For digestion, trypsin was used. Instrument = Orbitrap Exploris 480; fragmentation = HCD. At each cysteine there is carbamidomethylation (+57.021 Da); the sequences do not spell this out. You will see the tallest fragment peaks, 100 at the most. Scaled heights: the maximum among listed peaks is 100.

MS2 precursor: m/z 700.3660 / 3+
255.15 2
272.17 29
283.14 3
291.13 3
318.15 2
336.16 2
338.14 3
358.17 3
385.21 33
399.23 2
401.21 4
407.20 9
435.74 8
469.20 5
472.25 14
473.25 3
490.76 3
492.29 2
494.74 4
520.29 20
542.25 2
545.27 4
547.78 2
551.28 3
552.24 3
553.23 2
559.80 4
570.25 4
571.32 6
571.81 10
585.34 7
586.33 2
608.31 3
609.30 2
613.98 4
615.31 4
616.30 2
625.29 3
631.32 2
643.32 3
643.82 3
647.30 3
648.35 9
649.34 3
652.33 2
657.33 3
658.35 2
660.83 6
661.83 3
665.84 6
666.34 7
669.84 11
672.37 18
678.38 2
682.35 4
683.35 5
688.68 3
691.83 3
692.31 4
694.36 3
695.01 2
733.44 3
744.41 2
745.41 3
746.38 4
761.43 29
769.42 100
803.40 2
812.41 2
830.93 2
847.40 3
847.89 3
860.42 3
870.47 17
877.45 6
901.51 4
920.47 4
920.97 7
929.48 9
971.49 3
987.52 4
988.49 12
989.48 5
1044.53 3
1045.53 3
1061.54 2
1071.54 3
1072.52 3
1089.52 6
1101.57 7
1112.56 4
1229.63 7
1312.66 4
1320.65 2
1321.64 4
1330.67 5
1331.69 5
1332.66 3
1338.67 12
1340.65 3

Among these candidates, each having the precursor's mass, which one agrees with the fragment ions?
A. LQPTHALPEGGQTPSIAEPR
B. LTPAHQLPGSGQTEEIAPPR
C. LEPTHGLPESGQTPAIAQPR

A, i.e. LQPTHALPEGGQTPSIAEPR. Match counts for b and y ions: 22 for A, 6 for B and 2 for C.

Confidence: near certain
Fragment matches: 255.15: y2-NH3, 272.17: y2, 385.21: y7++, 399.23: int. TPSI, 401.21: y3, 407.20: int. PTHA, 435.74: y8++, 469.20: int. PEGGQ, 472.25: y4, 490.76: y9-H2O++, 520.29: int. PTHAL, 547.78: y11-H2O++, 551.28: b11++, 570.25: int. PEGGQT, 585.34: y5, 615.31: b12++, 631.32: b6-NH3, 648.35: b6, 657.33: b13-NH3++, 660.83: y13-H2O++, 665.84: b13++, 666.34: b13++ isotope, 669.84: y13++, 672.37: y6, 694.36: prec-H2O+++, 733.44: a7, 744.41: b7-NH3, 761.43: b7, 769.42: y7, 870.47: y8, 920.47: y18-H2O++, 920.97: y18-NH3++, 929.48: y18++, 987.52: b9, 1101.57: b11, 1112.56: y11, 1229.63: b12, 1312.66: b13-H2O, 1320.65: y13-H2O, 1321.64: y13-NH3, 1330.67: b13, 1338.67: y13